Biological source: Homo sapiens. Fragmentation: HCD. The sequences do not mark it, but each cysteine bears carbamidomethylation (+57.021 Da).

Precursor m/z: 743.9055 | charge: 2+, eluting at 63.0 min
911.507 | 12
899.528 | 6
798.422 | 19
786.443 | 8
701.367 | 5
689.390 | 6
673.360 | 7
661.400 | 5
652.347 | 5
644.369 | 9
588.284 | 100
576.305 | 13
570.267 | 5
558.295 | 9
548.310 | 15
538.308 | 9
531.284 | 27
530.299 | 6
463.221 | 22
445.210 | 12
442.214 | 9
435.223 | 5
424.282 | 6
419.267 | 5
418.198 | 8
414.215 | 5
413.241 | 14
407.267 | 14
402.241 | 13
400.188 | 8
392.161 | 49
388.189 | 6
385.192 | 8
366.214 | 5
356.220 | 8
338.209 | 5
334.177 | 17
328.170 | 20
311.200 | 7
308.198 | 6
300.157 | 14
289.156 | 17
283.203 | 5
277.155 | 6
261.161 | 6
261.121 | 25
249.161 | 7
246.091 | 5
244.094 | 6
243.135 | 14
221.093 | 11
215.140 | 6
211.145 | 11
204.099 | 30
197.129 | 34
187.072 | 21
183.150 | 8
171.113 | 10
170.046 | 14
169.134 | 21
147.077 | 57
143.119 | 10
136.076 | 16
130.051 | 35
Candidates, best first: {"YGIEILPLPVMGGQ": "near certain, 99%"}
Modified residues: none; Mass error: +4.2 ppm; Intensity explained: 80%; Protein match: Protein OS-9 (OS9, Q13438); Protein positions: 41-54; Measured neutral mass: 1485.796 Da; Order not shown by the fragments: Y1-G2, P9-V10
Fragment assignments: 147.077 y1, 204.099 y2, 261.121 y3, 392.161 y4, 588.284 y6, 701.367 y7, 798.422 y8, 911.507 y9, 221.093 b2, 334.177 b3, 463.221 b4, 576.305 b5, 689.390 b6, 786.443 b7, 899.528 b8, 130.051 y1-NH3, 187.072 y2-NH3, 244.094 y3-NH3, 445.210 b4-H2O, 558.295 b5-H2O, 435.223 a4, 548.310 a5, 143.119 int. GI-CO, 169.134 int. PV-CO, 171.113 int. GI, 183.150 int. LP-CO, 197.129 int. PV, 211.145 int. LP, 215.140 int. IE-CO, 243.135 int. IE, 246.091 int. MGG, 300.157 int. GIE, 308.198 int. PLP, 328.170 int. PVM, 338.209 int. IEI-H2O, 356.220 int. IEI, 385.192 int. PVMG, 407.267 int. PLPV, 413.241 int. GIEI, 442.214 int. PVMGG, 538.308 int. PLPVM, 136.076 immonium Y